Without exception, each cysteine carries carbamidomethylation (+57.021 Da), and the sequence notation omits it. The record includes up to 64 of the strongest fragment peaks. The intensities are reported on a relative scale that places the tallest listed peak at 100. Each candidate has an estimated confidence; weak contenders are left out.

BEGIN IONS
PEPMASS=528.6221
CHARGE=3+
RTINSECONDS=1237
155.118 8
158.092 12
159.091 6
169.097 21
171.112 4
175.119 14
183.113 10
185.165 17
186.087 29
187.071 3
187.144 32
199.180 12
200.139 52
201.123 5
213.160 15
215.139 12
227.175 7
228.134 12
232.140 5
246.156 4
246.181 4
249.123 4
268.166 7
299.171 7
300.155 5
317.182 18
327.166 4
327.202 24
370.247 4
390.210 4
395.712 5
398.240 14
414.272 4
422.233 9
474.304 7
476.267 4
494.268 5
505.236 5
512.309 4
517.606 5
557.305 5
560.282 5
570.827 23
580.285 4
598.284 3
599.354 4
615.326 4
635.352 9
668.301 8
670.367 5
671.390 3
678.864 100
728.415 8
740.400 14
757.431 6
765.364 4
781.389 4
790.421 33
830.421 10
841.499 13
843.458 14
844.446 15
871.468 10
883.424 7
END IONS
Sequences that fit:
1) NISEIRPGQDVTVR (strong, 90%)
Molecular formula: C66H114N22O23; Share of listed intensity explained: 33%; Cleavages seen: 6 of 13; Neutral mass: 1582.844 Da; Order taken from the database: N1-I2, I5-R6, P7-D10, V11-V13
Fragment ions: 158.092 y1-NH3, 175.119 y1, 200.139 a2, 228.134 b2, 474.304 y4, 570.827 y10++, 598.284 PGQDVT internal, 635.352 y11++, 678.864 y12++, 871.468 y8

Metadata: The sample is from Nicotiana benthamiana. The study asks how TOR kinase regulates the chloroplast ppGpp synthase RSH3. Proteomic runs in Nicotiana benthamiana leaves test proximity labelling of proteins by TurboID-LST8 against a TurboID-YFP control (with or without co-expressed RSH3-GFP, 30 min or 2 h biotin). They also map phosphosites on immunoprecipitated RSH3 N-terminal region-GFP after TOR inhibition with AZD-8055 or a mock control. Agroinfiltrated leaves; biotin-labelled proteins enriched on streptavidin beads, or GFP-fusions immunoprecipitated with anti-GFP nanobody beads; on-bead or S-trap trypsin digestion; C18 nanoLC, Q Exactive Plus positive mode, top-10 DDA. Recorded for this sample: material: leaf; treatment: biotin labelling; time: 30 min; extract: streptavidin enrichment of biotinylated proteins. The proteins were cleaved with trypsin. Precursors were fragmented using HCD.